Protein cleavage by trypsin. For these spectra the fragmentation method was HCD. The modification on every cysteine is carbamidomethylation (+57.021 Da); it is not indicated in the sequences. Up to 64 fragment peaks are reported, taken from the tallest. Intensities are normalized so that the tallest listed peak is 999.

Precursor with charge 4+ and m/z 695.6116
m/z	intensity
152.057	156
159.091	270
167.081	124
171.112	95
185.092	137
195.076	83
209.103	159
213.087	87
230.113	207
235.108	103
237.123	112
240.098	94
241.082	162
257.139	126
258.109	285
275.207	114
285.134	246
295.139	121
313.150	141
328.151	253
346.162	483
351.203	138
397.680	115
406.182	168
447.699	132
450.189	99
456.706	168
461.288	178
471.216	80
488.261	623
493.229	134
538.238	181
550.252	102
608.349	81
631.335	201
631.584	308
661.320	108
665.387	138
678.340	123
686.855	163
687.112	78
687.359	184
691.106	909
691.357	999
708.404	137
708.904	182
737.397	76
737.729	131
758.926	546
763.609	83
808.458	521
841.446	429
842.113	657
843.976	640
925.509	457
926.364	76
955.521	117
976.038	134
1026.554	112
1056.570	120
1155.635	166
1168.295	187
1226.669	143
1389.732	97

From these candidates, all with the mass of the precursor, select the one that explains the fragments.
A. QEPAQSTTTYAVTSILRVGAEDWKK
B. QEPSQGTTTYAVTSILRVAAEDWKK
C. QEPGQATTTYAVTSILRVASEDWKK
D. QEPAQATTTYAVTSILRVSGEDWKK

QEPSQGTTTYAVTSILRVAAEDWKK, option B. The b and y ions that match come to 4 for A, 13 for B, 4 for C and 4 for D.

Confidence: confident
Interpreted peaks: {"159.091": "immonium W", "167.081": "internal-PS-H2O", "171.112": "internal-AV", "185.092": "internal-PS", "230.113": "a2", "235.108": "internal-YA", "240.098": "b2-H2O", "241.082": "b2-NH3", "258.109": "b2", "275.207": "y2", "295.139": "internal-PSQ-H2O", "313.150": "internal-PSQ", "461.288": "y3", "471.216": "internal-PSQGT", "608.349": "y10²⁺", "631.335": "y23⁴⁺", "631.584": "y23⁴⁺ isotope", "691.106": "precursor-H2O⁴⁺", "691.357": "precursor-NH3⁴⁺", "708.404": "y12²⁺", "708.904": "y12²⁺ isotope", "737.397": "y20³⁺", "737.729": "y20³⁺ isotope", "758.926": "y13²⁺", "808.458": "y14²⁺", "841.446": "y23³⁺", "843.976": "y15²⁺", "925.509": "y16²⁺", "976.038": "y17²⁺", "1026.554": "y18²⁺"}